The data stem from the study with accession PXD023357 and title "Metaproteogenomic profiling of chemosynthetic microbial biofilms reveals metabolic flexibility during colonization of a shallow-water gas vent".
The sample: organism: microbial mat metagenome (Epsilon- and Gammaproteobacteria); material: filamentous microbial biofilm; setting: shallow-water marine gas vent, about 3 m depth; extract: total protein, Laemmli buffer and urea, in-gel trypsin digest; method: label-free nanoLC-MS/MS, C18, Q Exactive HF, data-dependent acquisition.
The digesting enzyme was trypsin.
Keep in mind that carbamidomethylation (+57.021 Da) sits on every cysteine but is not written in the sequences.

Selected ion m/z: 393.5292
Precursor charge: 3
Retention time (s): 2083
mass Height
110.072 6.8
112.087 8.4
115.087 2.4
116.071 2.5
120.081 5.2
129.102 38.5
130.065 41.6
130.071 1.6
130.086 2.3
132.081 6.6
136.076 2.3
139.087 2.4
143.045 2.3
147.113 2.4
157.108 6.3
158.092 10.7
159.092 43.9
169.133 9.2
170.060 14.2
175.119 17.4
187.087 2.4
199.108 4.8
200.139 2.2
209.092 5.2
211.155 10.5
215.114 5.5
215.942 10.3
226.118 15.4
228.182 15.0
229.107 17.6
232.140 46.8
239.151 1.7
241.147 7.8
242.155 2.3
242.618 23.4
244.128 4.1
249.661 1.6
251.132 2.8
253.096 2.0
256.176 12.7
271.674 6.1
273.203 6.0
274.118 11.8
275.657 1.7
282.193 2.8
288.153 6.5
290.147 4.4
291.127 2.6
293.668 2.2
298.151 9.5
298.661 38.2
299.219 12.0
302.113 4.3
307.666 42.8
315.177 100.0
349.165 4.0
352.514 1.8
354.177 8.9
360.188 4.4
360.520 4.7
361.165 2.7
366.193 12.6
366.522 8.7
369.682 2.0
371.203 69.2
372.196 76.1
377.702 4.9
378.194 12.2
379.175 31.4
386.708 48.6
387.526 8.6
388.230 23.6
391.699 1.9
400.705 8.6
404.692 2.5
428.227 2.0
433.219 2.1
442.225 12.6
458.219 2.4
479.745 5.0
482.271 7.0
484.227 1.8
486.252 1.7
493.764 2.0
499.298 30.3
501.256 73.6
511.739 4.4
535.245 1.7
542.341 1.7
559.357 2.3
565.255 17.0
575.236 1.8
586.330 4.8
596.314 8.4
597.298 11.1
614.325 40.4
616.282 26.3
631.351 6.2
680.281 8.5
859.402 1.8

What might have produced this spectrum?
{"RVDKDWM[+15.9949]GR": "99%"}

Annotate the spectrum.
112.087 imm. R-NH3; 120.081 b2-NH3++; 157.108 y1-H2O; 158.092 y1-NH3; 159.092 imm. W; 175.119 y1; 215.114 y2-NH3; 228.182 a2; 232.140 y2; 239.151 b2-NH3; 241.147 b4-H2O++; 256.176 b2; 298.661 b5-H2O++; 307.666 b5++; 315.177 y3-CH4SO; 354.177 b3-NH3; 361.165 y3-H2O; 371.203 b3; 372.196 precursor-CH4SO+++; 379.175 y3; 387.526 precursor-H2O+++; 391.699 b6-H2O++; 400.705 b6++; 404.692 y6++; 482.271 b4-NH3; 499.298 b4; 501.256 y4-CH4SO; 511.739 y8++; 565.255 y4; 586.330 a5; 596.314 b5-H2O; 597.298 b5-NH3; 614.325 b5; 616.282 y5-CH4SO; 680.281 y5; 859.402 y7-CH4SO

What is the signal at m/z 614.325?
m/z 614.325 = b5; the first 5 residues (RVDKD), charge 1+.

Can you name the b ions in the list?
b2, b3, b4, b5 and b6.

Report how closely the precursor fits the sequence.
Theory gives m/z 393.5294; the error is then -0.4 ppm.